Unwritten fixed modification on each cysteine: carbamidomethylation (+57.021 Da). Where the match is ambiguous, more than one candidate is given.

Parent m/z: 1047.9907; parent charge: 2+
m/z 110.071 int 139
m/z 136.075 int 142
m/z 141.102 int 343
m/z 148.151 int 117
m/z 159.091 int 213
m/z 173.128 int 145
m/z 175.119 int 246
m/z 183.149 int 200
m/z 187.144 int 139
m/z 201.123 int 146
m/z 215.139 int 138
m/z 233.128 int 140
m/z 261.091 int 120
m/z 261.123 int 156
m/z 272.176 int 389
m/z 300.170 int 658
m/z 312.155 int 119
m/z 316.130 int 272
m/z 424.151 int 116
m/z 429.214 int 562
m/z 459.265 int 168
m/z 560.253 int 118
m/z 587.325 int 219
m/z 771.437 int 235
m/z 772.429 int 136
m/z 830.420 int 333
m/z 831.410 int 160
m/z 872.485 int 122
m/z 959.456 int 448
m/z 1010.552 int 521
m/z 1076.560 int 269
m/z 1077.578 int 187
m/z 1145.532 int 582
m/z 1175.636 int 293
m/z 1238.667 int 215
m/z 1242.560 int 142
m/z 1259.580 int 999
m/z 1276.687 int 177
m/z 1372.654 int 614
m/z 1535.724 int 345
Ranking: {"LWEMYINWENEQGNLR": "99%"}
Elemental formula: C94H135N25O28S; Monoisotopic mass: 2093.9629 Da; Cleavages seen: 11 of 15; Residues the ladder does not order: L1-W2, N10-E11, G13-L15
Ions assigned:
175.119,y1 +R
459.265,y4 +GNL
587.325,y5 +Q
830.420,y7 +NE
959.456,y8 +E
1145.532,y9 +W
1259.580,y10 +N
1372.654,y11 +I
1535.724,y12 +Y
300.170,b2 +LW
429.214,b3 +E
560.253,b4 +M
1242.560,y10-NH3
272.176,a2
261.091,EM internal
316.130,WE internal
424.151,EMY internal
136.075,immonium Y
159.091,immonium W

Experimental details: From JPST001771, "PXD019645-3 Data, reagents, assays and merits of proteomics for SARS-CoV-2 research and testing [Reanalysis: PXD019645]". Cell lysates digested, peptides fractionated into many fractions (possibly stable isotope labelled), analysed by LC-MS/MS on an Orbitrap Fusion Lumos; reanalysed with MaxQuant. Sample conditions: material: cells. Protein digestion was performed with trypsin. The instrument was Orbitrap Fusion Lumos.